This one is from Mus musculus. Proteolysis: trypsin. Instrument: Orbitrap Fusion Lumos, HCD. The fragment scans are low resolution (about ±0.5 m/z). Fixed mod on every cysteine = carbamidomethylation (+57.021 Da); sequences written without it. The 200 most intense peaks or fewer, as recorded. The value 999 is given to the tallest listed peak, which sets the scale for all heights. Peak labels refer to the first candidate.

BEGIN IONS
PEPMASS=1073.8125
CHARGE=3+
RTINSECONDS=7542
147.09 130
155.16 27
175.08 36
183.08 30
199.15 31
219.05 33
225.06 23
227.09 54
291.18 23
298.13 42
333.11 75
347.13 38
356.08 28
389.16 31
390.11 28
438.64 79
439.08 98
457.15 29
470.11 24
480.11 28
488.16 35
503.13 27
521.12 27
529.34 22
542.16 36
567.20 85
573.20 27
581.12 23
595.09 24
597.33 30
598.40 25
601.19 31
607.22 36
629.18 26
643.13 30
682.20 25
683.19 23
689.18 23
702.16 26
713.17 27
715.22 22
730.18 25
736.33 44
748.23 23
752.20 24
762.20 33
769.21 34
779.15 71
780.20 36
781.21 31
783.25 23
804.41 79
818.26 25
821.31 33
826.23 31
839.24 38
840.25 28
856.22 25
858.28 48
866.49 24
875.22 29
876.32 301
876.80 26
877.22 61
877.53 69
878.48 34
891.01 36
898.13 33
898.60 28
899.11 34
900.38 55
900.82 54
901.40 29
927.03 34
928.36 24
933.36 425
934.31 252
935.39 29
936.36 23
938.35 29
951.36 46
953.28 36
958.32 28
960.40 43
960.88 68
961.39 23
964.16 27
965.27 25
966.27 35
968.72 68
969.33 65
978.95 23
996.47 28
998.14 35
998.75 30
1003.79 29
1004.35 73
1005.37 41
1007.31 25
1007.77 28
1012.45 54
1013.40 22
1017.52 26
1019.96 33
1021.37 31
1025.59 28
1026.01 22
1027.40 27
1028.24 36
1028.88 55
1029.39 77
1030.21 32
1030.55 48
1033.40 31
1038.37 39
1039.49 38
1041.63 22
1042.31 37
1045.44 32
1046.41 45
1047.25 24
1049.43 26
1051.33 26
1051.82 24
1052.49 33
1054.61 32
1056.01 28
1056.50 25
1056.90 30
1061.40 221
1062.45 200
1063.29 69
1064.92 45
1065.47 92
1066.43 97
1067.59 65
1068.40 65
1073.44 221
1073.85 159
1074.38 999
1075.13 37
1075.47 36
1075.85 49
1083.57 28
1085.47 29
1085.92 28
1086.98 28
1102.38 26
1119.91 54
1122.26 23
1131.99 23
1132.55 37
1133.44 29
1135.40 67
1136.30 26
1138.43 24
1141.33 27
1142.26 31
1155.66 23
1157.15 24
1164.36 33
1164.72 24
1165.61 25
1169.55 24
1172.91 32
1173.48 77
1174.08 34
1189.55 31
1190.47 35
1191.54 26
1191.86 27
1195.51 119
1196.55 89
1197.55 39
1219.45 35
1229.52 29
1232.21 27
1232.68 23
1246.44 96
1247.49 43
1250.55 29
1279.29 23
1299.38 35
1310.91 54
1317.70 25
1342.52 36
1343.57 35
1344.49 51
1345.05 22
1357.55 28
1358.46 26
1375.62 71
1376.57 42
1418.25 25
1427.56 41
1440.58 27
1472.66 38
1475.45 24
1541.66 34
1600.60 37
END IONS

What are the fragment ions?
175.08 y1, 333.11 y3, 480.11 y4, 567.20 y5, 682.20 y6, 779.15 y7, 876.32 y8, 438.64 y8++, 933.36 y9, 1004.35 y10, 1061.40 y11, 1132.55 y12, 1189.55 y13, 1246.44 y14, 227.09 b2, 298.13 b3, 839.24 b8, 953.28 b9, 1066.43 b10, 1195.51 b11, 1342.52 b12, 1600.60 b14, 821.31 b8-H2O, 1049.43 b10-NH3, 780.20 y7 M+1, 934.31 y9 M+1, 1005.37 y10 M+1, 1067.59 b10 M+1, 1133.44 y12 M+1, 1196.55 b11 M+1, 1247.49 y14 M+1, 1343.57 b12 M+1

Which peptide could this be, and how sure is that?
#1 ILAPGEEENLEFEEDEEGGAGAGPPDSFSAR (confidence 99%)

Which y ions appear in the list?
y1, y3, y4, y5, y6, y7, y8, y9, y10, y11, y12, y13 and y14.